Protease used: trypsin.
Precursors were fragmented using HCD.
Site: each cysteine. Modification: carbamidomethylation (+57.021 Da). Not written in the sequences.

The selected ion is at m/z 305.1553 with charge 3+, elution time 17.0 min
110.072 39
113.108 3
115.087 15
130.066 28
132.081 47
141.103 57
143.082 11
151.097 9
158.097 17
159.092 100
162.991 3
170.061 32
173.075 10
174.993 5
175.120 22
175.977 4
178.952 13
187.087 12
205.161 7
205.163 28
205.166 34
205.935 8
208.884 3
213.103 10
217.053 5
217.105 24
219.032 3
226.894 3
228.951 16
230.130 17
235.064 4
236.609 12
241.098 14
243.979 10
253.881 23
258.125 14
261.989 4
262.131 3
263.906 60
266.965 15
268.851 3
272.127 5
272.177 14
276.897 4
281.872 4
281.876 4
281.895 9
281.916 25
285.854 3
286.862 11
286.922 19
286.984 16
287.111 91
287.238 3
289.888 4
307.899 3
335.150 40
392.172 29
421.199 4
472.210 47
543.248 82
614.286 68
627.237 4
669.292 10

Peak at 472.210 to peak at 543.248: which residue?
The spacing of 71.038 matches alanine (A), whose residue mass is 71.037.

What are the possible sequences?
LWAAHCR [high]

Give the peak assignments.
175.120 -> y1 | 335.150 -> y2 | 472.210 -> y3 | 236.609 -> y3^2+ | 543.248 -> y4 | 272.127 -> y4^2+ | 614.286 -> y5 | 392.172 -> y6-NH3^2+ | 272.177 -> a2 | 110.072 -> imm H | 159.092 -> imm W

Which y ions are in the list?
y1, y2, y3, y4 and y5.